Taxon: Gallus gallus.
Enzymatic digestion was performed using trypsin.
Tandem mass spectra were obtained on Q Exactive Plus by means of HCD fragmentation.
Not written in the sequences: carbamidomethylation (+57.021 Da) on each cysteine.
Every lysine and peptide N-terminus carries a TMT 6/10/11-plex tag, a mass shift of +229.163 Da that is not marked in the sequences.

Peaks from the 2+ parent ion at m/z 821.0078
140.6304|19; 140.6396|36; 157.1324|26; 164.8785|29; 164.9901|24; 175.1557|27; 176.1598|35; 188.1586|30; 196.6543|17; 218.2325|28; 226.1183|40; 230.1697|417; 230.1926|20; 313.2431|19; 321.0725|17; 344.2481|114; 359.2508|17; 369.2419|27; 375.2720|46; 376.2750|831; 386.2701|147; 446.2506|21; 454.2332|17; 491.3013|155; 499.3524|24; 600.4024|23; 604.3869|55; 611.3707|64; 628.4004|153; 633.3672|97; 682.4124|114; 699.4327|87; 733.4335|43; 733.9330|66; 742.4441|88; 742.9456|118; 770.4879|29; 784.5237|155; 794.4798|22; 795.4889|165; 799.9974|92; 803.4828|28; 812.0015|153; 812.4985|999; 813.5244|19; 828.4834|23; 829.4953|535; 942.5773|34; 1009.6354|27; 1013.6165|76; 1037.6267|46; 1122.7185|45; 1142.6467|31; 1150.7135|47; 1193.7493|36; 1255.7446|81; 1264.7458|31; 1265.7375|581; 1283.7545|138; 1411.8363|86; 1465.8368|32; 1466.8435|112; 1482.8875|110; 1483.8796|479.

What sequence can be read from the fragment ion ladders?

Precursor m/z = 821.0078, charge = 2+, neutral mass = 1640.001 Da.

The y-ion series, read from the C-terminus, with a start of 19.018 (water plus a proton):
y1 376.2750: +357.2572 = K(+229.16)
y2 491.3013: +115.0263 = D
y3 604.3869: +113.0856 = L/I
y5 829.4953: +225.1084 = a gap that could be P + Q
y6 942.5773: +113.0820 = L/I
y7 1013.6165: +71.0392 = A
y8 1142.6467: +129.0302 = E
y9 1255.7446: +113.0979 = L/I
From the end of the y ladder to the whole peptide (MH+): 385.26 = R with the terminal +229.16

b series from the N-terminal end, starting value H+ (1.007):
b1 386.2701: +385.2628 = R with the terminal +229.16
b2 499.3524: +113.0823 = L/I
b3 628.4004: +129.0480 = E
b4 699.4327: +71.0323 = A
b? 1037.6267: +338.1940 = a stretch of undetermined residues
b? 1150.7135: +113.0868 = L/I
b? 1265.7375: +115.0240 = D
Last b ion to whole peptide (MH+, less water): 357.26 = K(+229.16)

Putting the steps together: RLEAL{225.1084}LDK. This is not a full sequence. Mass does not tell L from I, so L stands for either.

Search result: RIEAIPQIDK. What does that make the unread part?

225.1084 Da is PQ, whose residues add up to 225.111.
Its calculated mass is 1640.003 Da, and the precursor gives 1640.001.

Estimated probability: 0.99
Peak assignments:
m/z 376.2750: y1
m/z 491.3013: y2
m/z 604.3869: y3
m/z 829.4953: y5
m/z 942.5773: y6
m/z 1013.6165: y7
m/z 1142.6467: y8
m/z 1255.7446: y9
m/z 386.2701: b1
m/z 499.3524: b2
m/z 628.4004: b3
m/z 699.4327: b4
m/z 1037.6267: b7
m/z 1150.7135: b8
m/z 1265.7375: b9
m/z 633.3672: b9^2
m/z 359.2508: y1-NH3
m/z 611.3707: b3-NH3
m/z 682.4124: b4-NH3
m/z 795.4889: b5-NH3
m/z 600.4024: a3
m/z 1009.6354: a7
m/z 1122.7185: a8
m/z 812.0015: parent-H2O^2
m/z 812.4985: parent-NH3^2
m/z 226.1183: internal-PQ
m/z 230.1697: tag ion